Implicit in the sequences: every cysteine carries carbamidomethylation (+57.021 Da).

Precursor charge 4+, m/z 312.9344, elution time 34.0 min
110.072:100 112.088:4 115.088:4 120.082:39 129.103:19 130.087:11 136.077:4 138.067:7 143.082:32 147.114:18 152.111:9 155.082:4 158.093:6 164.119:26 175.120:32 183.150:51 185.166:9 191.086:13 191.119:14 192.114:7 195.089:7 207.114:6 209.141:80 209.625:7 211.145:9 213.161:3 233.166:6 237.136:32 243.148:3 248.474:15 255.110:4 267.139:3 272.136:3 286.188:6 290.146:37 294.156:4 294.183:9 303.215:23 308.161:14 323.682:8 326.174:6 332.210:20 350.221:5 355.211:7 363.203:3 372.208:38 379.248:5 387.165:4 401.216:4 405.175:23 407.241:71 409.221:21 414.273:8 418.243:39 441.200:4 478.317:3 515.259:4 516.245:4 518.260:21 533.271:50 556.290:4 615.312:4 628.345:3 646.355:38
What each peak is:
147.114  y_1 +K
303.215  y_2 +R
152.111  y_2++
418.243  y_3 +D
209.625  y_3++
533.271  y_4 +D
267.139  y_4++
646.355  y_5 +L
323.682  y_5++
372.208  y_6++ +P
248.474  y_6+++
237.136  b_2 +HV
350.221  b_3 +L
407.241  b_4 +G
129.103  y_1-H2O
130.087  y_1-NH3
286.188  y_2-NH3
401.216  y_3-NH3
515.259  y_4-H2O
516.245  y_4-NH3
628.345  y_5-H2O
363.203  y_6-H2O++
332.210  b_3-H2O
209.141  a_2
379.248  a_4
183.150  internal-PL-CO
185.166  internal-VL-CO
211.145  internal-PL
213.161  internal-VL
272.136  internal-DR
326.174  internal-PLD
387.165  internal-DDR
441.200  internal-PLDD
110.072  imm(H)
112.088  imm(R-NH3)
Top hit: HVLGVPLDDRK (prob. 99%)
Mods: none; Elemental formula: C55H93N17O16; Calculated monoisotopic mass: 1247.6986 Da; Explained intensity: 66%; Source protein: Solute carrier family 2, facilitated glucose transporter member 2 (SLC2A2, P11168); Location: 44-54; Precursor neutral mass: 1247.708 Da

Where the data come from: Sample organism: Homo sapiens. Conditions of this sample: method: Q Exactive, LC-MS/MS. Enzyme used for proteolysis: trypsin. Peptides were fragmented with HCD.